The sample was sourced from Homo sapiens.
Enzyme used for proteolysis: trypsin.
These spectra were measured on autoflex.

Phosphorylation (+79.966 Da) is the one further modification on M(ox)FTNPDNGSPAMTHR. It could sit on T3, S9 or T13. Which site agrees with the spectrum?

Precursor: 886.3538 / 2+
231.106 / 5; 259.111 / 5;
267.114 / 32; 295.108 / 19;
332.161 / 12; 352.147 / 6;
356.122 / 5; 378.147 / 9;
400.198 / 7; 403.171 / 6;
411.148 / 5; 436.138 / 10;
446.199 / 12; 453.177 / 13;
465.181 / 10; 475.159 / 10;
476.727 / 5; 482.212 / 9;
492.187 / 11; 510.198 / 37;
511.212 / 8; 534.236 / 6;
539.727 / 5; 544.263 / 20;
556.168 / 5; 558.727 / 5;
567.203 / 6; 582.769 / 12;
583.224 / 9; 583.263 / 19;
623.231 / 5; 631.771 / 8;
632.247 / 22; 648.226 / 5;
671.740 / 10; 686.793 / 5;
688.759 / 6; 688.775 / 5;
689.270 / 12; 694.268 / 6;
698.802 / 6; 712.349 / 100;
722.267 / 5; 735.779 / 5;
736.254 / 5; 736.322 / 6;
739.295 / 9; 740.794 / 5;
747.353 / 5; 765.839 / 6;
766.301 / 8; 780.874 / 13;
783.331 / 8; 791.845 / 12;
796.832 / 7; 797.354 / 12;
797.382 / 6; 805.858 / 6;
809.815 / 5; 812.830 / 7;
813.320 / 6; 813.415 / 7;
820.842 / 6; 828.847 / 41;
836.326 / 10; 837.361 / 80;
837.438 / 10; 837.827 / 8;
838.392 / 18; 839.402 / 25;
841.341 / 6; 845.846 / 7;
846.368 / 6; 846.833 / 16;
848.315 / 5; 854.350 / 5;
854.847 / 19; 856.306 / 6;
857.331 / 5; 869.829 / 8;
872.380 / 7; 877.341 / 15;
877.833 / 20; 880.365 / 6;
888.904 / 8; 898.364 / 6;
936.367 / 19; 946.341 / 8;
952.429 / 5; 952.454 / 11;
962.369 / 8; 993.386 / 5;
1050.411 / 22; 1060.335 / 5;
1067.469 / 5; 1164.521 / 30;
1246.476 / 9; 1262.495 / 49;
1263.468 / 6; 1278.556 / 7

With the modification on S9 there is a fit to y(4) at 544.263, y(6) at 712.349 and b(9) at 1060.335; with it on T13 there is not. For b(4) at 510.198, y(9) at 1050.411 and y(11) at 1262.495, S9 gives a match and placement on T3 gives none. Localized to S9: M(ox)FTNPDNGS(ph)PAMTHR.

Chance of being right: 99%
Identified fragments:
- a(2), 267.114
- b(2), 295.108
- b(3)-CH4SO, 332.161
- b(3)-H2O, 378.147
- b(4)-CH4SO, 446.199
- y(9)-H3PO4 2+, 476.727
- b(4)-H2O, 492.187
- b(4), 510.198
- y(10)-H3PO4 2+, 534.236
- y(4), 544.263
- y(11)-H3PO4 2+, 582.769
- y(10) 2+, 583.224
- y(11)-NH3 2+, 623.231
- y(12) 2+, 688.775
- y(6), 712.349
- b(6), 722.267
- y(13) 2+, 739.295
- y(14) 2+, 812.830
- b(7), 836.326
- parent-H3PO4 2+, 837.361
- y(8)-H3PO4, 838.392
- parent-CH4SO 2+, 854.350
- parent-H2O 2+, 877.341
- parent-NH3 2+, 877.833
- y(8), 936.367
- y(9)-H3PO4, 952.454
- b(9)-H3PO4, 962.369
- y(9), 1050.411
- b(9), 1060.335
- y(10)-H3PO4, 1067.469
- y(11)-H3PO4, 1164.521
- y(11), 1262.495
- y(12)-H3PO4, 1278.556